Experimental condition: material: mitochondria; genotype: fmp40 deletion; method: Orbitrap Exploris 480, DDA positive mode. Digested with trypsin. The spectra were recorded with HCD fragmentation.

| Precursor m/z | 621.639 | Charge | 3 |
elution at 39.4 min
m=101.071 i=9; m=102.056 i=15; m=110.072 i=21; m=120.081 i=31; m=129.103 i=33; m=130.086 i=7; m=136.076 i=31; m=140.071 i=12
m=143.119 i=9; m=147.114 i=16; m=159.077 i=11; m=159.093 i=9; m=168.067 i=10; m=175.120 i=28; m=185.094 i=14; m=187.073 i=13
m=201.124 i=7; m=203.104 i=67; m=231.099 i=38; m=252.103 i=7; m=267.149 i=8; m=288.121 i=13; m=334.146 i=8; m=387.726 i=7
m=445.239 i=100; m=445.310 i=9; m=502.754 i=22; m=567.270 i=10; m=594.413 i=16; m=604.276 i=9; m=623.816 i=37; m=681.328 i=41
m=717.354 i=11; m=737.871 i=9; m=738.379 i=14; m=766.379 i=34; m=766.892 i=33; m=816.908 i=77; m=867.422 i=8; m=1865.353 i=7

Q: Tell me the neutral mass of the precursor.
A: 1861.895 Da; that is (m/z − 1.00728) times 3.

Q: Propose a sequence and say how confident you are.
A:
* TETGIDLEN[Deamidated]DRMAIQR 0.99

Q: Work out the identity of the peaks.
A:
Q immonium: 101.071
E immonium: 102.056
int TG: 159.077
y1: 175.120
a2: 203.104
b2: 231.099
int ETG: 288.121
y6++: 387.726
y7++: 445.239
y8++: 502.754
y9++: 567.270
y10++: 623.816
y11++: 681.328
y12++: 737.871
y12++ isotope: 738.379
y13++: 766.379
y14++: 816.908

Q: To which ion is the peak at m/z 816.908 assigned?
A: For m/z 816.908, the assignment is y14++: the last 14 residues (TGIDLENDRMAIQR), charge 2+.

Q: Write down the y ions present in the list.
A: y1, y6, y7, y8, y9, y10, y11, y12, y13 and y14.

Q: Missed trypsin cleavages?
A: The missed-cleavage count is 1, with no cut after R11.